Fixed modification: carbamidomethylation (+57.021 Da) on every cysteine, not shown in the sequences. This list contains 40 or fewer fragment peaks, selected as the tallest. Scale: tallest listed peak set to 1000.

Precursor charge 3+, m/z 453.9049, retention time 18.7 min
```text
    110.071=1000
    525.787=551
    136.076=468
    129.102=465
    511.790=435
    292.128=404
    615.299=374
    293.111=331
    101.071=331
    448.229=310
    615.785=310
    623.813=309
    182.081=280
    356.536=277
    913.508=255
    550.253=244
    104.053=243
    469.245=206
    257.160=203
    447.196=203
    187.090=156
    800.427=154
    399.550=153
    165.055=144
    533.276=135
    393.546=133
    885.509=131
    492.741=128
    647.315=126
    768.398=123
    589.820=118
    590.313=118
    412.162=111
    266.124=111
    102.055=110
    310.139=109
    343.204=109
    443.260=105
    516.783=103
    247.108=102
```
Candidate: LKRDAESIHQY
How sure: 99%
Runners-up: none
Modified residues: none | Elemental formula: C59H94N18O19 | Monoisotopic mass: 1358.6943 Da | Precursor error: -1.0 ppm | Explained intensity: 62% | Bonds covered: 7 of 10 | Protein: Puromycin-sensitive aminopeptidase (NPEPPS, P55786) | Position in protein: 898-908 | Taxon: Homo sapiens | Precursor neutral mass: 1358.693 Da | Order taken from the database: K2-D4, A5-E6
Fragment assignments: y1 182.081 | y2 310.139 | y3 447.196 | y5 647.315 | y10^2+ 623.813 | b4^2+ 257.160 | b7 800.427 | b8 913.508 | b9^2+ 525.787 | b10^2+ 589.820 | y2-H2O 292.128 | y2-NH3 293.111 | y10-NH3^2+ 615.299 | b9-H2O^2+ 516.783 | a8 885.509 | parent-NH3^3+ 448.229 | int(HQ) 266.124 | Q immonium 101.071 | E immonium 102.055 | H immonium 110.071 | Y immonium 136.076

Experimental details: The sample is from Homo sapiens. Recorded for this sample: material: prefrontal cortex, sarkosyl-insoluble filament extract; clinical group: FTLD-TDP type C; extract: sarkosyl-insoluble, chymotrypsin digest; fraction: 1. Digestion: chymotrypsin. Acquired on Q Exactive Plus with HCD.